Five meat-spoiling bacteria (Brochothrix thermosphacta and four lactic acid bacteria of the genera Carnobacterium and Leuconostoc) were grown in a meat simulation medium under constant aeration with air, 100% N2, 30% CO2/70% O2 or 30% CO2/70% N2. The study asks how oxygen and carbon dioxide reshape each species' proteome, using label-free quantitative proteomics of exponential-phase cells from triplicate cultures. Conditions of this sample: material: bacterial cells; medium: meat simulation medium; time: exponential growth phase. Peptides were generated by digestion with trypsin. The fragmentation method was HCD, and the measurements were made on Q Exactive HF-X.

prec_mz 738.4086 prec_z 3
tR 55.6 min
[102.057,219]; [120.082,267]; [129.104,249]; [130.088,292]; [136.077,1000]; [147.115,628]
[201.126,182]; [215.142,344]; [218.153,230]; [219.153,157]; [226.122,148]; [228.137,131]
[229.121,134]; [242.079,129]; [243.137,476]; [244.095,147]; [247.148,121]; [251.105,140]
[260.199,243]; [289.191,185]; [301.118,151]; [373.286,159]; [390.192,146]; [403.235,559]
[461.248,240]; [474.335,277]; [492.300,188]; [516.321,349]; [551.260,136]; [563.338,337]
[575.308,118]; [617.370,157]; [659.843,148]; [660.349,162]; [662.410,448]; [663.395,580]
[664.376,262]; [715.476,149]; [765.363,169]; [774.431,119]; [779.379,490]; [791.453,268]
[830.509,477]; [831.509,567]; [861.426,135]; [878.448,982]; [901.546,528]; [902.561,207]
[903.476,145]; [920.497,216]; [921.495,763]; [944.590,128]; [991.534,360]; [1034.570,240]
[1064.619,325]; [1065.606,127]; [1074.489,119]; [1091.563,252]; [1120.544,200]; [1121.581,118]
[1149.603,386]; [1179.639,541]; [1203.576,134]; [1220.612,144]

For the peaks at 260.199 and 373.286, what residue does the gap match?
gap=113.087; residue=leucine or isoleucine (L/I); residue mass=113.084

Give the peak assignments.
147.115  y1 +K
260.199  y2 +I
373.286  y3 +L
474.335  y4 +T
715.476  y6 +QL
830.509  y7 +D
901.546  y8 +A
1064.619  y9 +Y
1179.639  y10 +D
492.300  b5
563.338  b6 +A
662.410  b7 +V
921.495  b10 +GSD
461.248  b10²⁺
1034.570  b11 +I
1149.603  b12 +D
575.308  b12²⁺
129.104  y1-H2O
130.088  y1-NH3
903.476  b10-H2O
201.126  int DI-CO
215.142  int LT
228.137  int AVG
229.121  int DI
244.095  int DQ
136.077  Imm-Y

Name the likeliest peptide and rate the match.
{"LAHGLAVGSDIDYADQLTLIK": "very high"}

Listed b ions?
b5, b6, b7, b10, b11 and b12.

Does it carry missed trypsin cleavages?
It has none.

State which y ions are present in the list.
y1, y2, y3, y4, y6, y7, y8, y9 and y10.

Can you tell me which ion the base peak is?
The identity of the m/z 136.077 peak is Imm-Y: the immonium ion of tyrosine.